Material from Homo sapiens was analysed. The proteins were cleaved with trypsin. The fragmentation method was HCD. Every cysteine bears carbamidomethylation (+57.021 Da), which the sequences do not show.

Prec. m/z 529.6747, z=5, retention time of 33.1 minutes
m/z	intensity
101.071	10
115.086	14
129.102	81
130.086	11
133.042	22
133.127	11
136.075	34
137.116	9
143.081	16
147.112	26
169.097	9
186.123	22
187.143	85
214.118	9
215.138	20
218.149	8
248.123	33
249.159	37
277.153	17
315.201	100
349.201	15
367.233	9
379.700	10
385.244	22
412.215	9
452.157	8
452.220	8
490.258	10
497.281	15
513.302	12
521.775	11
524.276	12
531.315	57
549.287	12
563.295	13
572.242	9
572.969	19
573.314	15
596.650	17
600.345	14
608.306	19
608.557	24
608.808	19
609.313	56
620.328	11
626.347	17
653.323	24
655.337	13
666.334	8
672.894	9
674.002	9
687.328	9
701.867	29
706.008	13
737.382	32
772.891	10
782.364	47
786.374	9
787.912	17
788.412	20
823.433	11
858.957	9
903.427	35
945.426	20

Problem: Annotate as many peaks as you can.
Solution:
147.11  y1 +K
218.15  y2 +A
315.20  y3 +P
655.34  y7
609.31  y12^2
701.87  y14^2 +GK
737.38  y15^2 +A
787.91  y16^2 +T
823.43  y17^2 +A
549.29  y17^3
858.96  y18^2 +A
572.97  y18^3
596.65  y19^3 +A
620.33  y20^3 +A
215.14  b2 +TL
249.16  b5^2 +KGP
626.35  b6 +E
786.37  b7 +C
129.10  y1-18
130.09  y1-17
412.22  y4-18
187.14  a2
115.09  internal AA-28
143.08  internal AA
169.10  internal PA
186.12  internal KG
214.12  internal AAA
563.30  internal PPRPD
133.04  Imm-C(cam)
788.41  y16^2 13C

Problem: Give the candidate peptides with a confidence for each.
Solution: TLKGPECAAAATAGKPPRPDGPADPAK, probability 0.99